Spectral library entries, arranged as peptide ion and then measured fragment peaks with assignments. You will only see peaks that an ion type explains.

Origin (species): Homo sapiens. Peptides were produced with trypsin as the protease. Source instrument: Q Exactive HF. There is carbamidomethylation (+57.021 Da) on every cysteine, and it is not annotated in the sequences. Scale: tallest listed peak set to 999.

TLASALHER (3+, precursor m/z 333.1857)
159.076	117	internal-AS
175.118	416	y_1+
187.143	215	a_2+
197.128	31	b_2-H2O+
215.138	79	b_2+
268.649	32	y_4-H2O++
313.173	126	y_5++
347.683	34	y_6-H2O++
356.689	522	y_6++
392.208	214	y_7++
554.303	374	y_4+
625.338	423	y_5+
712.370	999	y_6+
P(correct): 0.99